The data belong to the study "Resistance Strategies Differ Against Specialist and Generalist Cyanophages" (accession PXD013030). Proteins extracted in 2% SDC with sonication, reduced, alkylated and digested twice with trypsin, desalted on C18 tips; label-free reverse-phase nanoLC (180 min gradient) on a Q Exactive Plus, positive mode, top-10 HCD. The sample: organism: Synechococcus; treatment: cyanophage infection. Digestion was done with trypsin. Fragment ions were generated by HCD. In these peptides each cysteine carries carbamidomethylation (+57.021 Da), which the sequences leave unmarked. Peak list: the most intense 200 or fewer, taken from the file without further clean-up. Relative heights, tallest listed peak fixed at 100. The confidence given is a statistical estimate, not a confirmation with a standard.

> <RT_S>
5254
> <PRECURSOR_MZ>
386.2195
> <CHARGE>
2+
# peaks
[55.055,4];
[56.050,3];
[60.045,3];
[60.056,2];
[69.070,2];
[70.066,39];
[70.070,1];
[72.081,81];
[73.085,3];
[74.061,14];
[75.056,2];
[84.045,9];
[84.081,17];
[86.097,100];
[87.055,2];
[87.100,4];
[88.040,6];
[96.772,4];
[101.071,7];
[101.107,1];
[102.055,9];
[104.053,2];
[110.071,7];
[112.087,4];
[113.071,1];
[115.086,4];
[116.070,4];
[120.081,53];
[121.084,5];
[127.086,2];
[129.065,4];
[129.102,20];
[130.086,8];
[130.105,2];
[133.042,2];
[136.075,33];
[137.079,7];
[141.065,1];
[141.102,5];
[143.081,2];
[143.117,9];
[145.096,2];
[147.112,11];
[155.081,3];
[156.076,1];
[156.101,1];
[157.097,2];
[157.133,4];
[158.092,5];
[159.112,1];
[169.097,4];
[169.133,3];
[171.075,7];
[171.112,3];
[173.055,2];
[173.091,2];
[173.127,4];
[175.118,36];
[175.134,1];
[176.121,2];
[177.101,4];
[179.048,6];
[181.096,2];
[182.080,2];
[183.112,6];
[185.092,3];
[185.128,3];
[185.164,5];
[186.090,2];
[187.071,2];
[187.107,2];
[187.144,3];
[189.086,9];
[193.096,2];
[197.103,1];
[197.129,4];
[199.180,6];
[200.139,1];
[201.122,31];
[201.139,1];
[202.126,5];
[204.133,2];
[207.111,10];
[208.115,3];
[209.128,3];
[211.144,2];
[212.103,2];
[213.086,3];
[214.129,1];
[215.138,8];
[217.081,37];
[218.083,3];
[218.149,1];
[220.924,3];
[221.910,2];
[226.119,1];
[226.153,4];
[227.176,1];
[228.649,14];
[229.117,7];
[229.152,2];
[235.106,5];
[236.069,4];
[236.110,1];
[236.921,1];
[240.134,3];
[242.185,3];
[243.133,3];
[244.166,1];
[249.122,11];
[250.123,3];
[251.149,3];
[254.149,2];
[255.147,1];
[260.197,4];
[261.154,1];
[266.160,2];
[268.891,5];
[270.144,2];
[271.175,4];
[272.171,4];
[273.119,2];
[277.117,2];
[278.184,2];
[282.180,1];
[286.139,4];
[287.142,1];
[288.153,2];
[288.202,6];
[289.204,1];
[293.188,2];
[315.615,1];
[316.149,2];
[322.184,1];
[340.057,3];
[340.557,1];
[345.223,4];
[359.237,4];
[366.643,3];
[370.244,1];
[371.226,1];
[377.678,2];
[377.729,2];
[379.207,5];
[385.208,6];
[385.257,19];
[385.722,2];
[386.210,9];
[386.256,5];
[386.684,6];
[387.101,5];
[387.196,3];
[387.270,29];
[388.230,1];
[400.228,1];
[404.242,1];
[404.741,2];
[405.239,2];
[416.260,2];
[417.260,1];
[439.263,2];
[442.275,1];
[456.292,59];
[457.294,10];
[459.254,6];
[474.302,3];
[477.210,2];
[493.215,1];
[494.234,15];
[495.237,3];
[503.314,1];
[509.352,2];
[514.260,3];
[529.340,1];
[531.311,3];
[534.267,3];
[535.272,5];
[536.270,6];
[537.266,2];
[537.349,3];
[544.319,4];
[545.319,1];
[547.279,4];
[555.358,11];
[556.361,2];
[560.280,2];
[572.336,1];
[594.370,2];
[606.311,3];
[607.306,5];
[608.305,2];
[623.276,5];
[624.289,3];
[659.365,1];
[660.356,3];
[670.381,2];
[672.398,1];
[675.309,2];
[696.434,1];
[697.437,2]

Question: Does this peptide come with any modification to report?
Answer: Modifications to report: none.

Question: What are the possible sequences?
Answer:
1) TDVPAIR, 99%

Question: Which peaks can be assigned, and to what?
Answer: 70.066 -> immonium P | 72.081 -> immonium V | 73.085 -> immonium V M+1 | 74.061 -> a(1) | 86.097 -> immonium L/I | 87.100 -> immonium L/I M+1 | 88.040 -> immonium D | 112.087 -> immonium R-NH3 | 141.102 -> internal PA-CO | 157.133 -> internal AI-CO | 158.092 -> y(1)-NH3 | 169.097 -> internal PA | 169.133 -> internal VP-CO | 175.118 -> y(1) | 176.121 -> y(1) M+1 | 185.128 -> internal AI | 189.086 -> a(2) | 197.129 -> internal VP | 217.081 -> b(2) | 218.083 -> b(2) M+1 | 228.649 -> y(4)++ | 229.152 -> y(4)++ M+1 | 271.175 -> y(2)-NH3 | 278.184 -> y(5)++ | 282.180 -> internal PAI | 288.153 -> a(3) | 288.202 -> y(2) | 289.204 -> y(2) M+1 | 316.149 -> b(3) | 359.237 -> y(3) | 439.263 -> y(4)-NH3 | 456.292 -> y(4) | 457.294 -> y(4) M+1 | 555.358 -> y(5) | 556.361 -> y(5) M+1 | 670.381 -> y(6)

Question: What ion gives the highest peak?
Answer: At m/z 86.097 the ion is immonium L/I, which denotes the immonium ion of leucine or isoleucine.

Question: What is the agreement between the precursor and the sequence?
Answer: Using the theoretical m/z of 386.2216, one obtains an error of -5.4 ppm.

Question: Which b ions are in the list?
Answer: b2 and b3.